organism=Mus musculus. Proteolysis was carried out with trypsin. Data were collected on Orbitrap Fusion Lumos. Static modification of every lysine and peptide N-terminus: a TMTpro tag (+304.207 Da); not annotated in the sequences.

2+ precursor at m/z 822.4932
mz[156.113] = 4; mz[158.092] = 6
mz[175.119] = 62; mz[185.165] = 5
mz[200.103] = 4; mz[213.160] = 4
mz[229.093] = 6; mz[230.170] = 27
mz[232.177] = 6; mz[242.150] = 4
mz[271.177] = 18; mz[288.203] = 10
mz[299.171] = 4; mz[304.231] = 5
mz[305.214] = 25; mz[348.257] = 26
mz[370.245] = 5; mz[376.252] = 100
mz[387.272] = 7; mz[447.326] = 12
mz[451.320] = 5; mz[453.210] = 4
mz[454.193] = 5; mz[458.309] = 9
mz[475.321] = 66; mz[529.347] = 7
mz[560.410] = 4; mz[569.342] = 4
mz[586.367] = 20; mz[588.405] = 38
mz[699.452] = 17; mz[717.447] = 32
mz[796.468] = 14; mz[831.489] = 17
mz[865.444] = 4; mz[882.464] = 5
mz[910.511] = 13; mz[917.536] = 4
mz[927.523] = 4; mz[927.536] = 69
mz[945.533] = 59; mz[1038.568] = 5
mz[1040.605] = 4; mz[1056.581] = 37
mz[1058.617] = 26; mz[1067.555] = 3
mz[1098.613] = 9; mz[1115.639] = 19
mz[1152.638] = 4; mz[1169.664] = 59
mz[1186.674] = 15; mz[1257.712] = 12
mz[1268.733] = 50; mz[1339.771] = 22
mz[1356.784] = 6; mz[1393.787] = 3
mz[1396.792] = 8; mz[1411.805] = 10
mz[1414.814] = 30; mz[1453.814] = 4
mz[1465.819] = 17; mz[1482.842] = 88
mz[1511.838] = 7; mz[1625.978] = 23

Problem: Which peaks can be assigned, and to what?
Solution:
- y1, 175.12
- y2, 288.20
- y3, 387.27
- y4, 458.31
- y5, 529.35
- y6, 586.37
- y7, 699.45
- y9, 927.54
- y10, 1056.58
- y11, 1169.66
- y12, 1268.73
- b1, 376.25
- b2, 475.32
- b3, 588.41
- b4, 717.45
- b5, 831.49
- b6, 945.53
- b7, 1058.62
- b8, 1115.64
- b9, 1186.67
- b10, 1257.71
- b11, 1356.78
- y1-17, 158.09
- y2-17, 271.18
- y3-17, 370.25
- y6-17, 569.34
- y8-17, 796.47
- y9-17, 910.51
- y10-18, 1038.57
- y11-17, 1152.64
- b6-18, 927.52
- b7-18, 1040.61
- b8-17, 1098.61
- a1, 348.26
- a2, 447.33
- a3, 560.41
- a6, 917.54
- int VL-28, 185.17
- int GAA, 200.10
- int VL, 213.16
- int NN, 229.09
- int LGA, 242.15
- int GAAV, 299.17
- whole tag, 305.21

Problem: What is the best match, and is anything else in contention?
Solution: AVLENNLGAAVLR [99%]

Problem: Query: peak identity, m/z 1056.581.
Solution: The peak at m/z 1056.581 comes from y10, that is, the last 10 residues (ENNLGAAVLR), charge 1+.

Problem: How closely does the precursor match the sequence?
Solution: Calc. m/z 822.4918, error +1.7 ppm.

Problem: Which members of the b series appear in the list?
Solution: b1, b2, b3, b4, b5, b6, b7, b8, b9, b10 and b11.

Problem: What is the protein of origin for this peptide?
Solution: Methionine adenosyltransferase 2 subunit beta (Mat2b, Q99LB6), residues 169 to 181.